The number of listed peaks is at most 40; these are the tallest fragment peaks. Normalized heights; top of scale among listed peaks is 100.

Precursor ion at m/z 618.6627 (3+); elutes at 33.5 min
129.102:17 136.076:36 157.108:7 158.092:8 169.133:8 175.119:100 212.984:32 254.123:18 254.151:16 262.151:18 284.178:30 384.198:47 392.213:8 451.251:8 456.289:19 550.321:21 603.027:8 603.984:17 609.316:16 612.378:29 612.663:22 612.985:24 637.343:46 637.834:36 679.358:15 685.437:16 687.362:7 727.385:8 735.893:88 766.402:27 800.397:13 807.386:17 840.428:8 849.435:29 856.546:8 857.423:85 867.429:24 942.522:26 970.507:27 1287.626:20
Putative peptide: (+42.01)-ANRPVGYGLTSEVHRR, 99%
Calculated mass: 1852.9656 Da
Explained intensity: 74%
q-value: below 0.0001
Protein match: Transgelin (DPMN_103316, A0A9D4H5V8)
Location: 2-17
Neutral mass: 1852.966 Da
Order not fixed by the main ion series: A1-R3, S11-E12, V13-R15
Ion assignments: 175.119 y1, 735.893 y13++, 857.423 b8, 384.198 b3, 637.343 b6, 637.834 y11++, 136.076 Imm-Y, 284.178 y4++, 766.402 y6-NH3, 970.507 b9, 867.429 y7-NH3, 612.985 p-NH3+++, 612.663 p-H2O+++, 550.321 y4-NH3, 1287.626 b12, 254.151 int PVG, 609.316 y10++, 679.358 y5-NH3, 800.397 b7, 840.428 b15++, 727.385 y13-NH3++, 451.251 y3-NH3, 392.213 y6++, 158.092 y1-NH3, 157.108 y1-H2O, 687.362 y12++

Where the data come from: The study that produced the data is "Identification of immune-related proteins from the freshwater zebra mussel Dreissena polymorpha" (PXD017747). The origin of the sample is Dreissena polymorpha. Hemolymph centrifuged into hemocytes (Tri-reagent extraction) and plasma (acetone precipitation); short SDS-PAGE migration, single band, trypsin digestion; nanoLC C18 90 min gradient, Q Exactive HF data-dependent Top20, spectral counting. The digestion used trypsin. Recorded on Q Exactive HF.